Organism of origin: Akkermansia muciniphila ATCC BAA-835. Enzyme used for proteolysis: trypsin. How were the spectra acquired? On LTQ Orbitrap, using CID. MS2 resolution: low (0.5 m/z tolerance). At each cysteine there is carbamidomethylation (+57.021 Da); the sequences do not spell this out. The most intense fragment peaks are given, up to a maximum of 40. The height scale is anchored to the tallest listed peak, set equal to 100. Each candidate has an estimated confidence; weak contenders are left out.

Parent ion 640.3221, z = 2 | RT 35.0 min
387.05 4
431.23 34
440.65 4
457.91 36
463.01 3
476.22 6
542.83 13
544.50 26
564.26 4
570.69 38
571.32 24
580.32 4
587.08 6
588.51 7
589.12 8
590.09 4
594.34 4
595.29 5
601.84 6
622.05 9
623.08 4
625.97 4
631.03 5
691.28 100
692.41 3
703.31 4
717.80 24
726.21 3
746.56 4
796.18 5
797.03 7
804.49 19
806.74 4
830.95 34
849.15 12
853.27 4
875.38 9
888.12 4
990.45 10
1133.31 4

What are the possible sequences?
ECDAIFIGNLK
Match probability: 0.99
Alternatives: none close

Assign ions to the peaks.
{"387.05": "b3-H2O", "431.23": "y4", "457.91": "b4-H2O", "476.22": "b4", "544.50": "y5", "571.32": "b5-H2O", "589.12": "b5", "590.09": "b5 isotope", "691.28": "y6", "692.41": "y6 isotope", "804.49": "y7", "849.15": "b7", "875.38": "y8", "990.45": "y9"}

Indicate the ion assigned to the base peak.
That's y6 at m/z 691.28, in other words the last 6 residues (FIGNLK), charge 1+.

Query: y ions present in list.
y4, y5, y6, y7, y8 and y9.

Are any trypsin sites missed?
Zero.